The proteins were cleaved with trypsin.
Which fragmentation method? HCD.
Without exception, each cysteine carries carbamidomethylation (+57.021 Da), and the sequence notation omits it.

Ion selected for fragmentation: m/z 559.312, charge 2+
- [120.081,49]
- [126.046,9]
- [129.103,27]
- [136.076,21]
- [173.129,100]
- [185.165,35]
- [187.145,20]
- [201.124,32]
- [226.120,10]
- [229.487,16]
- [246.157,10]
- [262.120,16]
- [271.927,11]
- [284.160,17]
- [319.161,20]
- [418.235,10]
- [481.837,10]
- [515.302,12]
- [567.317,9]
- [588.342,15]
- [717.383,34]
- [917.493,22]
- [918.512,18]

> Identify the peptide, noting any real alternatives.
#1 SLTVEGLVN(deam)GK - 0.95

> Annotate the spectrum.
mz,ion
173.129,a2
717.383,y7
201.124,b2
129.103,y1-H2O
917.493,y9
319.161,y3
284.160,b3-H2O
588.342,y6
418.235,y4

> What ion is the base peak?
m/z 173.129 corresponds to a2, i.e. the first 2 residues (SL), charge 1+, minus CO.

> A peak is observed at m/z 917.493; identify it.
That's y9 at m/z 917.493, in other words the last 9 residues (TVEGLVNGK), charge 1+.

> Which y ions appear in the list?
y3, y4, y6, y7 and y9.